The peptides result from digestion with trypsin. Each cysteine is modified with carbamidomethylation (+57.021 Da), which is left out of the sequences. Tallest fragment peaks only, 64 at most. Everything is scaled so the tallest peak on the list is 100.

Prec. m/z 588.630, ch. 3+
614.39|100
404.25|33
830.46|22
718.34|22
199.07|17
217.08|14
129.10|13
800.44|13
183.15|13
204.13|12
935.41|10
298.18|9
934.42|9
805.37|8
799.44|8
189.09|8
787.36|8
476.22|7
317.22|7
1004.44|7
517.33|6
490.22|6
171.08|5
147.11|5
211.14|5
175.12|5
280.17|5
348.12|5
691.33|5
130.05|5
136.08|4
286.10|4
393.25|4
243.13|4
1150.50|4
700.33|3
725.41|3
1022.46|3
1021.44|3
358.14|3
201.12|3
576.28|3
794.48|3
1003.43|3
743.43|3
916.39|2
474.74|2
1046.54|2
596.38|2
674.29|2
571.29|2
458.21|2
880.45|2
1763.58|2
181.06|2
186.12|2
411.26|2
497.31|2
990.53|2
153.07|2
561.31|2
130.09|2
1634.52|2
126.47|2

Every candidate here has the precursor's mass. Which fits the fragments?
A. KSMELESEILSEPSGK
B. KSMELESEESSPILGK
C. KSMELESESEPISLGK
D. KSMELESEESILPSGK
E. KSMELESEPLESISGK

C, KSMELESESEPISLGK.

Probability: 99%
Fragment matches: 147.11 y1 | 204.13 y2 | 317.22 y3 | 404.25 y4 | 517.33 y5 | 614.39 y6 | 743.43 y7 | 830.46 y8 | 1046.54 y10 | 476.22 b4 | 718.34 b6 | 805.37 b7 | 934.42 b8 | 1021.44 b9 | 1150.50 b10 | 129.10 y1-H2O | 130.09 y1-NH3 | 186.12 y2-H2O | 596.38 y6-H2O | 725.41 y7-H2O | 458.21 b4-H2O | 571.29 b5-H2O | 700.33 b6-H2O | 787.36 b7-H2O | 1003.43 b9-H2O | 183.15 int. PI-CO | 189.09 int. ES-CO | 199.07 int. ES-H2O | 201.12 int. IS | 211.14 int. PI | 217.08 int. ES | 243.13 int. EL | 280.17 int. PIS-H2O | 298.18 int. PIS | 348.12 int. SME | 411.26 int. PISL